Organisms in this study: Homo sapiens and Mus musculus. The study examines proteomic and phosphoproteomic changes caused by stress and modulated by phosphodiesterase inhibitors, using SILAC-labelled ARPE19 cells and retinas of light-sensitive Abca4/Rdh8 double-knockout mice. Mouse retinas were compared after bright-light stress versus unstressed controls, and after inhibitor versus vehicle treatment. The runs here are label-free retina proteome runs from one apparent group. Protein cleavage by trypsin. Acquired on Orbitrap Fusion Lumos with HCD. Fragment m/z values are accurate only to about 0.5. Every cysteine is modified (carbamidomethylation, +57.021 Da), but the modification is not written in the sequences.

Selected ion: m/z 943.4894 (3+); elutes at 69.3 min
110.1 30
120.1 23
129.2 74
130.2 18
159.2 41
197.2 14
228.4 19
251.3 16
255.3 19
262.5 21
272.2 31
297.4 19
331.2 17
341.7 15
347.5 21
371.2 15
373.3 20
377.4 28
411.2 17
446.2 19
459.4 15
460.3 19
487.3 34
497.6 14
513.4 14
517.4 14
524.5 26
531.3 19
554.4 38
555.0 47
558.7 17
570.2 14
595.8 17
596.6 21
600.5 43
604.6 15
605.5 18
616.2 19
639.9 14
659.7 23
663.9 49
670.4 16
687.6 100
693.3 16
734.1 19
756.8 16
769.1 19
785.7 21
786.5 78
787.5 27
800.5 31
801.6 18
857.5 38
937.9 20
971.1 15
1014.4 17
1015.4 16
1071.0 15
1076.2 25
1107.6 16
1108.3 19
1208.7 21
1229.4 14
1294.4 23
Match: KLGCEVLGVSVDSQFTHLAWINTPR via the M+1 peak (prob. 90%)
Modified residues: only the fixed ones
Elemental formula: C126H199N35O37S
Calculated monoisotopic mass: 2826.4487 Da
Bond coverage: 11 of 24
Residues the ladder does not order: K1-C4, E5-V6, G8-D12, S13-F15, H17-A19, P24-R25
Labelled peaks:
272.2 → y2
373.3 → y3
487.3 → y4
600.5 → y5
786.5 → y6
1107.6 → y9
554.4 → y9^2+
1208.7 → y10
524.5 → y13^3+
1071.0 → y19^2+
459.4 → b4
687.6 → b6
800.5 → b7
570.2 → b5-H2O
670.4 → b6-NH3
663.9 → b13-H2O^2+
857.5 → y7 or b8
110.1 → immonium H
120.1 → immonium F
159.2 → immonium W
787.5 → y6 iso1
801.6 → b7 iso1